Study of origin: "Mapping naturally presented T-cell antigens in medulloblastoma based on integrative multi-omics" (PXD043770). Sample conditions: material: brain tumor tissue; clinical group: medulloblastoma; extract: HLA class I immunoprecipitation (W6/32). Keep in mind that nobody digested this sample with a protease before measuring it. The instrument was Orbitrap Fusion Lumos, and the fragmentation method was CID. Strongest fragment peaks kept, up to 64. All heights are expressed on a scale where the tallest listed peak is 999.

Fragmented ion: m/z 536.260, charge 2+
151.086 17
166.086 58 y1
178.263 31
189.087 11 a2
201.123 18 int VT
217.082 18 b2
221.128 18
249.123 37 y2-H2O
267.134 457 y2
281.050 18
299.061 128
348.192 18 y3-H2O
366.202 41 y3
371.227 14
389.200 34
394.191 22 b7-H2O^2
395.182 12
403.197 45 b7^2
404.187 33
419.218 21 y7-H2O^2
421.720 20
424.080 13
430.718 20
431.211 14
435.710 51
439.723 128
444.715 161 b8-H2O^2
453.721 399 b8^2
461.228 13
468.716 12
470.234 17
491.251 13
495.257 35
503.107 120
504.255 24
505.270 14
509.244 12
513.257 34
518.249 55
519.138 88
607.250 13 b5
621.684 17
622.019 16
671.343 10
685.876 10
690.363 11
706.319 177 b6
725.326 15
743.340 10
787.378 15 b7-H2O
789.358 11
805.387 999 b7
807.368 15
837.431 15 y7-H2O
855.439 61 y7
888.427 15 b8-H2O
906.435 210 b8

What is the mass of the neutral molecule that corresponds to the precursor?
1070.505 Da, which is the difference m/z − 1.00728 multiplied by 2.

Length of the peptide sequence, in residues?
It has 9 residues.

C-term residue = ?
Phenylalanine [F].

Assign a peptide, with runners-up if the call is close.
SESRM[Oxidation]VVTF, 0.99

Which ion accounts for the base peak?
At m/z 805.387: b7, corresponding to the first 7 residues (SESRMVV), charge 1+.

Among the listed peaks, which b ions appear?
b2, b5, b6, b7 and b8.

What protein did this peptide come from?
General transcription factor II-I (GTF2I, P78347), residues 17 to 25.

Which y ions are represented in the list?
y1, y2, y3 and y7.